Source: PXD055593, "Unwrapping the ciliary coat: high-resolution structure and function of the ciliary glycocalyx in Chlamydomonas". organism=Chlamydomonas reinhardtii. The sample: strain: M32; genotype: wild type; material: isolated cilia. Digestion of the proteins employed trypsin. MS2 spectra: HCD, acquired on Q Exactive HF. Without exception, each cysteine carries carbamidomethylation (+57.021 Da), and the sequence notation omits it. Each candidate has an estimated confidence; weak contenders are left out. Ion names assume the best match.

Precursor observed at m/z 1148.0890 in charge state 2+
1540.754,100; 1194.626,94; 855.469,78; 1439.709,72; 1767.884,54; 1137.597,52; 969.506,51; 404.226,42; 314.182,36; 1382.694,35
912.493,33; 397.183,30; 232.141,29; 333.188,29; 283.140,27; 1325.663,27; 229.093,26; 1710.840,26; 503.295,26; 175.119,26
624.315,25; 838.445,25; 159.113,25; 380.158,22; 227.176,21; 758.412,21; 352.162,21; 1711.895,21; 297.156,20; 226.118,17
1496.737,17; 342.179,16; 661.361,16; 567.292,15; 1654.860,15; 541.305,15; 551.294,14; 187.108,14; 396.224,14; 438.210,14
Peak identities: 175.119 (y1 +R); 232.141 (y2 +G); 333.188 (y3 +T); 404.226 (y4 +A); 503.295 (y5 +V); 661.361 (y7 +GT); 758.412 (y8 +P); 855.469 (y9 +P); 912.493 (y10 +G); 969.506 (y11 +G); 1137.597 (y13 +PA); 1194.626 (y14 +G); 1325.663 (y15 +M); 1382.694 (y16 +G); 1439.709 (y17 +G); 1540.754 (y18 +T); 1767.884 (y21 +GGI); 187.108 (b2 +SV); 226.118 (b3-H2O); 283.140 (b4-H2O); 397.183 (b6-H2O); 567.292 (b8-H2O); 624.315 (b9-H2O); 838.445 (b11-H2O); 159.113 (a2); 229.093 (internal-GGGG)
Call: SVGGGGLGGITGGMGPAGGPPGTVATGR 99%
PTMs: none; Formula: C95H159N31O33S; Share of listed intensity explained: 79%; Cleavages seen: 18 of 27; Organism: Chlamydomonas reinhardtii; Order not fixed by the main ion series: S1-V2, G3-L7, G8-I10, P16-A17, G22-T23